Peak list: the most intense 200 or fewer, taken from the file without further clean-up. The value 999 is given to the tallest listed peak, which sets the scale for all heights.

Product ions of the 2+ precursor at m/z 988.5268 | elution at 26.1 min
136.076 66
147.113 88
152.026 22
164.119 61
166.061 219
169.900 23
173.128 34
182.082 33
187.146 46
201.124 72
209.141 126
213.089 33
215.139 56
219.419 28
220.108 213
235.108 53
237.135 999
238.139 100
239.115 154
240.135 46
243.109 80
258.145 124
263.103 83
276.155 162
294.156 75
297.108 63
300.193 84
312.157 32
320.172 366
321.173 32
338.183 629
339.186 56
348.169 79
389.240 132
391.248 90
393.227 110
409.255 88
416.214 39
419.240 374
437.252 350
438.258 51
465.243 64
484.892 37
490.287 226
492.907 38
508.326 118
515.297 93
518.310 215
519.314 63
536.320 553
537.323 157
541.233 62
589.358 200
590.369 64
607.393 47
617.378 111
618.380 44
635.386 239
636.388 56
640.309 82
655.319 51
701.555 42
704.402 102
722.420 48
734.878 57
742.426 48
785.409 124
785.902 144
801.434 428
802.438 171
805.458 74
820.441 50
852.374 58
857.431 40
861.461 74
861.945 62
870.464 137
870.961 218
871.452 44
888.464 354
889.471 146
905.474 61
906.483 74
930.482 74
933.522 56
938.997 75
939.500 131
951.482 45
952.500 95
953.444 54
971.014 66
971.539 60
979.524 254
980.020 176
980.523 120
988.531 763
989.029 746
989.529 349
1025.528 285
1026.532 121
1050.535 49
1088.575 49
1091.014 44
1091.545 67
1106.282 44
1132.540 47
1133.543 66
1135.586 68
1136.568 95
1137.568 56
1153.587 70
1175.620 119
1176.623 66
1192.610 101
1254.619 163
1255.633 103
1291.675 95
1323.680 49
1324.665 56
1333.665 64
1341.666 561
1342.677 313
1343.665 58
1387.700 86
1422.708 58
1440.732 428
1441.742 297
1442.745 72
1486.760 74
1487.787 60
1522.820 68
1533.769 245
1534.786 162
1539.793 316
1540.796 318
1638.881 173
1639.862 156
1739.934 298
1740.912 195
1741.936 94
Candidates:
1. VHTVVVSTQHSPDVTLEK (confidence 99%)
Modifications: none | Molecular formula: C86H142N24O29 | Calculated monoisotopic mass: 1975.0375 Da | Mass error: +0.8 ppm | Share of listed intensity explained: 77% | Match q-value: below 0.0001
Interpreted peaks: 147.11 = y1, 276.16 = y2, 389.24 = y3, 490.29 = y4, 589.36 = y5, 801.43 = y7, 888.46 = y8, 1025.53 = y9, 1153.59 = y10, 1341.67 = y12, 1440.73 = y13, 1539.79 = y14, 1638.88 = y15, 1739.93 = y16, 870.46 = y16^2+, 939.00 = y17^2+, 237.14 = b2, 338.18 = b3, 437.25 = b4, 536.32 = b5, 635.39 = b6, 722.42 = b7, 1088.58 = b10, 1175.62 = b11, 1387.70 = b13, 1486.76 = b14, 258.15 = y2-H2O, 871.45 = y8-NH3, 1135.59 = y10-H2O, 1136.57 = y10-NH3, 1422.71 = y13-H2O, 861.46 = y16-H2O^2+, 861.95 = y16-NH3^2+, 930.48 = y17-NH3^2+, 320.17 = b3-H2O, 419.24 = b4-H2O, 518.31 = b5-H2O, 617.38 = b6-H2O, 704.40 = b7-H2O, 805.46 = b8-H2O, 933.52 = b9-H2O, 734.88 = b14-H2O^2+, 785.41 = b15-H2O^2+, 785.90 = b15-NH3^2+, 209.14 = a2, 409.26 = a4, 508.33 = a5, 607.39 = a6, 979.52 = precursor-H2O^2+, 988.53 = precursor^2+, 173.13 = internal-TV-CO, 187.15 = internal-TL-CO, 201.12 = internal-TV, 213.09 = internal-PD, 215.14 = internal-TL, 239.12 = internal-HT, 300.19 = internal-TVV, 312.16 = internal-PDV, 416.21 = internal-VSTQ, 238.14 = b2 iso1, 321.17 = b3-H2O iso1, 339.19 = b3 iso1, 438.26 = b4 iso1, 519.31 = b5-H2O iso1, 537.32 = b5 iso1, 618.38 = b6-H2O iso1, 636.39 = b6 iso1, 802.44 = y7 iso1, 870.96 = y16^2+ iso1, 889.47 = y8 iso1, 939.50 = y17^2+ iso1, 980.02 = precursor-H2O^2+ iso1, 980.52 = precursor-H2O^2+ iso2, 989.03 = precursor^2+ iso1, 989.53 = precursor^2+ iso2, 1026.53 = y9 iso1, 1137.57 = y10-NH3 iso1, 1176.62 = b11 iso1, 1342.68 = y12 iso1, 1441.74 = y13 iso1, 1442.75 = y13 iso2, 1540.80 = y14 iso1

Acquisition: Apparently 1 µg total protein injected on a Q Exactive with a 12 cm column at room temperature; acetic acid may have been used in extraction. Enzyme: trypsin. How were the ions fragmented? By HCD.